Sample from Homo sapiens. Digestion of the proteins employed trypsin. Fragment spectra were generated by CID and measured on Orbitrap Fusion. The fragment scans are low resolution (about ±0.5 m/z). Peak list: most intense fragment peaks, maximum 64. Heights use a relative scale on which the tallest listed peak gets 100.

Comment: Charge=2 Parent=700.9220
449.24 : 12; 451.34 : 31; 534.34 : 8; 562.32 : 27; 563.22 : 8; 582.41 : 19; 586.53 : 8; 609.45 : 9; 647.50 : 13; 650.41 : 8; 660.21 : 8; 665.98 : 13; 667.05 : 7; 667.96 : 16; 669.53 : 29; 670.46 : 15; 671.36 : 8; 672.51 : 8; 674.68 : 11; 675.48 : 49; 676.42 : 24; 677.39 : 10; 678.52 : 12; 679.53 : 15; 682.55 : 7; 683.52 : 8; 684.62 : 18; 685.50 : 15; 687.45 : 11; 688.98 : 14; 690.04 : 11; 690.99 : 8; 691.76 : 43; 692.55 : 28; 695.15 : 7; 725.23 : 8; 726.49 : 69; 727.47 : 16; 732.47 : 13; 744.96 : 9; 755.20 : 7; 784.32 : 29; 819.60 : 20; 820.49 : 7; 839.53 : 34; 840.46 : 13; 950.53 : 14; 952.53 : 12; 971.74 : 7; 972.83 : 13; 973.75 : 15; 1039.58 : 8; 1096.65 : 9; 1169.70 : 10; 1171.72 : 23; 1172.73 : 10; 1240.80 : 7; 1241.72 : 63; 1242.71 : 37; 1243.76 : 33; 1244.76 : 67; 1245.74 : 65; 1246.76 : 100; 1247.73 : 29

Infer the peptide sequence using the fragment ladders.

The precursor is at m/z 700.9220, its charge is 2+, and its neutral mass is 1399.829 Da.

y series | from C-terminus | start H2O + H+ (19.018):
y1 451.34: +432.32 = K(+304.21)
y2 582.41: +131.07 = M
y3 669.53: +87.12 = S
y4 726.49: +56.96 = G
y5 839.53: +113.04 = L/I
y6 952.53: +113.00 = L/I
y7 1039.58: +87.05 = S
From the final y ion to the full peptide (MH+): 361.26 = G with the terminal +304.21

Beginning at a proton (1.007), read the b ions from the N-terminus:
b2 449.24: +448.23 = a gap consistent with G + S, after taking off the terminal +304.21
b3 562.32: +113.08 = L/I
b4 675.48: +113.16 = L/I
b5 732.47: +56.99 = G
b6 819.60: +87.13 = S
b7 950.53: +130.93 = M
What is left from the last b ion to MH+ less water: 432.30 = K(+304.21)

So the match is [TMTpro]-GSLLGSMK[TMTpro], and its mass works out to 1399.835 Da. The ladders do not distinguish L from I.

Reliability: 99%
Identified fragments:
- 449.24: b2
- 451.34: y1
- 534.34: a3
- 562.32: b3
- 563.22: b3 isotope
- 582.41: y2
- 647.50: a4
- 669.53: y3
- 670.46: y3 isotope
- 675.48: b4
- 676.42: b4 isotope
- 691.76: parent-H2O++
- 726.49: y4
- 727.47: y4 isotope
- 732.47: b5
- 819.60: b6
- 820.49: b6 isotope
- 839.53: y5
- 840.46: y5 isotope
- 950.53: b7
- 952.53: y6
- 1039.58: y7